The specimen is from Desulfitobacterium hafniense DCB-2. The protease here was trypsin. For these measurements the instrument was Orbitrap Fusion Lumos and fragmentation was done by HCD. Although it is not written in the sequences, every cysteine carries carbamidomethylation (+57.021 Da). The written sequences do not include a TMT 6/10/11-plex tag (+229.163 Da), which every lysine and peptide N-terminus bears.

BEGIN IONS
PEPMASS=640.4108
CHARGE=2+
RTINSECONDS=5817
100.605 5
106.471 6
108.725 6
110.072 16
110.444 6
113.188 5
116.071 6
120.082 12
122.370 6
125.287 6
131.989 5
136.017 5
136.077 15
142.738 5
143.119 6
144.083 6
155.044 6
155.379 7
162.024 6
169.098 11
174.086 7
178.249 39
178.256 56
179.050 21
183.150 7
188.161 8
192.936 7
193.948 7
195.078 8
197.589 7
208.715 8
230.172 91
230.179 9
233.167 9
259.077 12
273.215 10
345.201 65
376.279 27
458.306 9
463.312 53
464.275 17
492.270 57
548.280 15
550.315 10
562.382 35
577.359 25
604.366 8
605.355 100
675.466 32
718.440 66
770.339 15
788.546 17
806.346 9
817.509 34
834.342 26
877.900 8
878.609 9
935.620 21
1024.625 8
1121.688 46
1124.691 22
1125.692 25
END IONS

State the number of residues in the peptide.
Length: 7 residues.

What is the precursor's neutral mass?
It comes to 1278.807 Da, via (m/z − 1.00728) × 2.

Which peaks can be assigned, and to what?
  376.279 y1 +K
  463.312 y2 +S
  562.382 y3 +V
  675.466 y4 +I
  788.546 y5 +L
  935.620 y6 +F
  345.201 b1 +D
  492.270 b2 +F
  605.355 b3 +L
  718.440 b4 +I
  817.509 b5 +V
  464.275 a2
  577.359 a3
  120.082 imm. F
  230.172 cleaved tag

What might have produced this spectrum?
- DFLIVSK [99%]

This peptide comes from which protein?
UPF0735 ACT domain-containing protein DSY2247 (DSY2247, Q24VA6), residues 9 to 15.

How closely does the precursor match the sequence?
With a calculated m/z of 640.4049, the error comes to +9.2 ppm.

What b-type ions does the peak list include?
b1, b2, b3, b4 and b5.